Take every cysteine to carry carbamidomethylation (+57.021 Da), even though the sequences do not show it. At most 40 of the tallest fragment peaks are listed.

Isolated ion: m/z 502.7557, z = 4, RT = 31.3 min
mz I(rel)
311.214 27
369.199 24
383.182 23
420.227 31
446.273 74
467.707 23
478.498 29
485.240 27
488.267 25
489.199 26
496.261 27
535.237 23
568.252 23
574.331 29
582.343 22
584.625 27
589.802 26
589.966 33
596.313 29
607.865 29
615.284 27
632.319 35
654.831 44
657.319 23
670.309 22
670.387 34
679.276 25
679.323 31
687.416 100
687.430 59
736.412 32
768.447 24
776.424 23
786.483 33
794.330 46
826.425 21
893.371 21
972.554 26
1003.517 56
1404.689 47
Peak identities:
| m/z | ion |
|---|---|
| 446.273 | y(4) |
| 574.331 | y(5) |
| 687.416 | y(6) |
| 786.483 | y(7) |
| 972.554 | y(8) |
| 632.319 | y(16)^3+ |
| 670.387 | y(6)-NH3 |
Matches:
1. IEDADKNYSWVLQGNKK - strong, 90%
Formula: C89H138N24O29 | Calculated monoisotopic mass: 2007.0062 Da | Precursor mass error: -6.2 ppm | Share of listed intensity explained: 25% | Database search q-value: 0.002 | Precursor neutral mass: 2006.994 Da | Order not fixed by the main ion series: E2-S9, G14-K17

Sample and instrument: The sample analysed here came from Chryseobacterium nematophagum. Experimental condition: material: culture supernatant (secreted proteins); time: overnight culture; extract: TCA precipitation. The proteins underwent trypsin digestion. Instrument used: timsTOF HT.